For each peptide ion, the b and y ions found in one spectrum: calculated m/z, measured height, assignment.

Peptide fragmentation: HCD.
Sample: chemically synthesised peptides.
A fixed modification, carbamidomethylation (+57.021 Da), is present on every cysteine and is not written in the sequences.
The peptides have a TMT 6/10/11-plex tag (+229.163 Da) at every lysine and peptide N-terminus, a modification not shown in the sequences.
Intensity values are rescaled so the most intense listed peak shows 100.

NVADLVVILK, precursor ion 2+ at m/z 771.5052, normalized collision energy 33
- (344.213,44%) b1
- (376.276,67%) y1
- (443.282,48%) b2
- (489.360,55%) y2
- (514.319,24%) b3
- (602.444,47%) y3
- (629.346,100%) b4
- (701.512,55%) y4
- (742.430,48%) b5
- (800.581,31%) y5
- (841.498,58%) b6
- (913.665,39%) y6
- (940.567,41%) b7
- (1028.692,15%) y7
- (1053.651,27%) b8
- (1099.729,26%) y8
- (1166.735,10%) b9
- (1198.797,8%) y9

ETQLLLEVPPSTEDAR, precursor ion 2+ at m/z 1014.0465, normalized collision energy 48
- (175.119,42%) y1
- (246.156,100%) y2
- (359.213,48%) b1
- (361.183,9%) y3
- (460.260,32%) b2
- (588.319,68%) b3
- (591.273,2%) y5
- (678.305,2%) y6
- (701.403,45%) b4
- (775.358,3%) y7
- (814.487,24%) b5
- (872.411,11%) y8
- (927.571,7%) b6
- (971.479,4%) y9
- (1056.614,3%) b7
- (1213.606,2%) y11

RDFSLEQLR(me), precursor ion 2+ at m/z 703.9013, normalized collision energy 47
- (189.135,100%) y1
- (302.219,6%) y2
- (368.203,14%) b4(2+)
- (386.271,15%) b1
- (424.745,5%) b5(2+)
- (430.277,16%) y3
- (489.266,14%) b6(2+)
- (553.296,6%) b7(2+)
- (559.320,4%) y4
- (648.367,4%) b3
- (672.404,4%) y5
- (735.399,7%) b4
- (759.436,5%) y6
- (848.483,7%) b5
- (906.504,10%) y7
- (977.525,15%) b6
- (1021.531,5%) y8
- (1105.584,2%) b7

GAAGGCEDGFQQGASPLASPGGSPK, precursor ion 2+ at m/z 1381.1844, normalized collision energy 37
- (287.192,9%) b1
- (358.229,15%) b2
- (376.276,15%) y1
- (429.266,16%) b3
- (473.328,93%) y2
- (486.287,9%) b4
- (560.361,12%) y3
- (617.382,8%) y4
- (674.403,10%) y5
- (703.339,10%) b6
- (771.456,100%) y6
- (832.382,11%) b7
- (858.488,40%) y7
- (929.525,21%) y8
- (947.409,54%) b8
- (1004.430,14%) b9
- (1139.662,21%) y10
- (1151.499,12%) b10
- (1226.694,11%) y11
- (1279.557,9%) b11
- (1407.616,10%) b12

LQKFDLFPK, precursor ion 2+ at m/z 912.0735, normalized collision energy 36
- (343.254,10%) b1
- (376.276,12%) y1
- (471.313,10%) b2
- (473.328,100%) y2
- (545.837,25%) b5(2+)
- (602.379,9%) b6(2+)
- (620.397,16%) y3
- (675.913,14%) b7(2+)
- (676.921,4%) y7(2+)
- (724.439,3%) b8(2+)
- (733.481,28%) y4
- (740.950,10%) y8(2+)
- (828.571,12%) b3
- (848.508,7%) y5
- (975.639,9%) b4
- (995.576,9%) y6
- (1090.666,64%) b5
- (1203.750,27%) b6
- (1350.819,43%) b7
- (1352.834,4%) y7
- (1480.893,3%) y8

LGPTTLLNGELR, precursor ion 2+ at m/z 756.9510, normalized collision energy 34
- (175.119,44%) y1
- (288.203,82%) y2
- (343.254,100%) b1
- (400.276,47%) b2
- (474.267,12%) y4
- (588.310,9%) y5
- (598.376,6%) b4
- (699.424,24%) b5
- (701.394,12%) y6
- (812.508,32%) b6
- (814.478,9%) y7
- (915.526,6%) y8
- (925.592,21%) b7
- (1016.573,6%) y9
- (1039.635,9%) b8
- (1096.656,6%) b9
- (1113.626,29%) y10
- (1170.648,82%) y11
- (1225.699,32%) b10
- (1338.783,12%) b11

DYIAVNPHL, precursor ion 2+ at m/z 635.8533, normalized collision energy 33
- (269.161,54%) y2
- (345.197,14%) b1
- (366.214,92%) y3
- (480.257,11%) y4
- (508.260,20%) b2
- (570.306,23%) b8(2+)
- (621.345,39%) b3
- (650.362,3%) y6
- (692.382,86%) b4
- (763.446,6%) y7
- (791.450,61%) b5
- (905.493,100%) b6
- (1002.546,1%) b7

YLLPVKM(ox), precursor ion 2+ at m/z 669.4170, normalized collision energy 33
- (360.220,2%) y4(2+)
- (393.234,48%) b1
- (506.318,63%) b2
- (523.311,7%) y2
- (586.894,42%) b6(2+)
- (619.402,100%) b3
- (622.380,2%) y3
- (719.432,50%) y4
- (815.523,7%) b5
- (832.516,10%) y5
- (945.600,9%) y6

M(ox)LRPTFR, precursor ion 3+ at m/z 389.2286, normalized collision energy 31
- (175.119,31%) y1
- (260.648,25%) y4(2+)
- (322.187,14%) y2
- (323.699,9%) b3(2+)
- (338.698,8%) y5(2+)
- (377.206,17%) b1
- (395.240,27%) y6(2+)
- (422.749,18%) b5(2+)
- (423.235,23%) y3
- (490.290,8%) b2
- (496.283,4%) b6(2+)
- (520.288,100%) y4

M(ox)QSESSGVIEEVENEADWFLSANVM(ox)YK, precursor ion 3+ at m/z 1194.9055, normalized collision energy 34
- (376.276,55%) y1
- (377.206,4%) b1
- (505.264,5%) b2
- (539.339,47%) y2
- (592.296,8%) b3
- (686.374,37%) y3
- (785.443,15%) y4
- (808.371,14%) b5
- (895.403,16%) b6
- (899.486,36%) y5
- (952.424,44%) b7
- (970.523,32%) y6
- (1051.493,100%) b8
- (1057.555,64%) y7
- (1164.577,65%) b9
- (1170.639,39%) y8
- (1293.619,35%) b10
- (1317.707,31%) y9
- (1422.662,43%) b11
- (1503.787,13%) y10
- (1521.730,30%) b12
- (1618.814,7%) y11
- (1650.773,17%) b13
- (1689.851,6%) y12
- (1764.816,6%) b14
- (1893.859,5%) b15

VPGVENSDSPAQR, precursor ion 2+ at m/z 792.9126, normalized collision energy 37
- (175.119,16%) y1
- (303.178,2%) y2
- (329.239,80%) b1
- (426.291,1%) b2
- (471.267,13%) y4
- (483.313,4%) b3
- (558.299,81%) y5
- (582.381,5%) b4
- (628.797,10%) y12(2+)
- (673.326,4%) y6
- (711.424,5%) b5
- (760.358,5%) y7
- (825.467,2%) b6
- (874.401,14%) y8
- (1003.444,8%) y9
- (1027.526,13%) b8
- (1102.512,3%) y10
- (1114.558,5%) b9
- (1159.534,8%) y11
- (1256.587,100%) y12
- (1282.648,1%) b11

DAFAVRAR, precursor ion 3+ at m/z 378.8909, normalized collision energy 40
- (175.119,100%) y1
- (246.156,13%) y2
- (286.685,3%) y5(2+)
- (345.197,43%) b1
- (395.738,12%) y7(2+)
- (416.234,36%) b2
- (563.303,18%) b3
- (634.340,9%) b4
- (719.431,3%) y6

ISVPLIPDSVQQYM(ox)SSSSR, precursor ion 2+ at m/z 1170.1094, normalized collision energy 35
- (175.119,8%) y1
- (262.151,3%) y2
- (343.254,39%) b1
- (349.183,3%) y3
- (430.286,99%) b2
- (436.215,4%) y4
- (523.247,5%) y5
- (529.355,100%) b3
- (626.407,7%) b4
- (739.492,42%) b5
- (744.325,2%) y13(2+)
- (800.867,1%) y14(2+)
- (852.576,42%) b6
- (961.404,2%) y8
- (1064.655,10%) b8
- (1250.756,2%) b10
- (1275.563,12%) y11
- (1378.814,3%) b11
- (1487.643,23%) y13
- (1506.873,2%) b12
- (1600.727,2%) y14
- (1810.864,17%) y16
- (1909.932,2%) y17